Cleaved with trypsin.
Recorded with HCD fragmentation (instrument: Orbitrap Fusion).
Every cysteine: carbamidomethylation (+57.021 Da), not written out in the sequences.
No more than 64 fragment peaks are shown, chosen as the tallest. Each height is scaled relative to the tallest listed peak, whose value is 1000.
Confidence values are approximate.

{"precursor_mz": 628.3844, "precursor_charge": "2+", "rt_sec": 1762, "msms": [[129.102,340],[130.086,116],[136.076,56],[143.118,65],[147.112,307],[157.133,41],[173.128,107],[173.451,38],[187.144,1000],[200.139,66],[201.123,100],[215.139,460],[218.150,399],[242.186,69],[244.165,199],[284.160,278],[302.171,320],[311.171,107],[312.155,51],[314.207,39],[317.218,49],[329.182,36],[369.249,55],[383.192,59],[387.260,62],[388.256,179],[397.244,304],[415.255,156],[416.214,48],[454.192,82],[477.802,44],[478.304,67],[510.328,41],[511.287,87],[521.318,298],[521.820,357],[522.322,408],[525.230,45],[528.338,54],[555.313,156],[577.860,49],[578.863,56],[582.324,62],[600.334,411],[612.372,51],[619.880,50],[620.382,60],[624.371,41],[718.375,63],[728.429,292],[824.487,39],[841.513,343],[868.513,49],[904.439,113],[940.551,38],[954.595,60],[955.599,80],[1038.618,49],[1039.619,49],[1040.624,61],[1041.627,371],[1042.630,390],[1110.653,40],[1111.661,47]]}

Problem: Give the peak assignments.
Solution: 147.11 y1; 218.15 y2; 317.22 y3; 388.26 y4; 600.33 y6; 728.43 y7; 841.51 y8; 954.60 y9; 477.80 y9++; 1041.63 y10; 521.32 y10++; 577.86 y11++; 215.14 b2; 302.17 b3; 415.26 b4; 528.34 b5; 868.51 b8; 1038.62 b10; 129.10 y1-H2O; 130.09 y1-NH3; 200.14 y2-H2O; 201.12 y2-NH3; 582.32 y6-H2O; 824.49 y8-NH3; 284.16 b3-H2O; 397.24 b4-H2O; 510.33 b5-H2O; 187.14 a2; 387.26 a4; 242.19 internal IK; 314.21 internal LSI; 383.19 internal PDAV; 521.82 y10++ M+1; 522.32 y10++ M+2; 1039.62 b10 M+1; 1040.62 b10 M+2; 1042.63 y10 M+1

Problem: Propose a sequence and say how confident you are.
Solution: {"TLSIIKPDAVAK": "99%"}

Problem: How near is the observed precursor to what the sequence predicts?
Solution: The expected m/z is 628.3846, making the error -0.4 ppm.

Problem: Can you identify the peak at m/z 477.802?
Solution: m/z 477.802 is due to y9++, that is, the last 9 residues (IIKPDAVAK), charge 2+.